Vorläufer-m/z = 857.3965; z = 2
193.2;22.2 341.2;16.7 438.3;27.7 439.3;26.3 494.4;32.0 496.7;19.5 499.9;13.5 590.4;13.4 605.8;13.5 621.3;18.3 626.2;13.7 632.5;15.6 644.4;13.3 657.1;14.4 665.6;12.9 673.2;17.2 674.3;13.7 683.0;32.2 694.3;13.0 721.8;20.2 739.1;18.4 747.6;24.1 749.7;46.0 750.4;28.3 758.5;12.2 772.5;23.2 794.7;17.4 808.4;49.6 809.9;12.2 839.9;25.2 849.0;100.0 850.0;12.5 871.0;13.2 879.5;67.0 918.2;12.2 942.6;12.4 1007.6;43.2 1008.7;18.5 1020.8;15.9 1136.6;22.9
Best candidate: GYENNEKANAEAFTR
Confidence in the match: 0.99
Precursor mass error: +1.8 ppm
Backbone bonds with an ion: 8 of 14
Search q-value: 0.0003
Observed mass: 1712.778 Da
Residues whose order the peaks leave open: G1-Y2, A10-E11, A12-R15
Explained peaks:
mz,ion
879.5,y8
808.4,y7
1007.6,y9
683.0,y12 2+
494.4,y4
747.6,y13 2+
1136.6,y10
193.2,a2
1008.7,y9 isotope
694.3,y6

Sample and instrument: organism=Methylorubrum extorquens PA1. The proteins were cleaved with trypsin. Setup: Orbitrap Fusion, HCD. The fragment scans are low resolution (about ±0.5 m/z).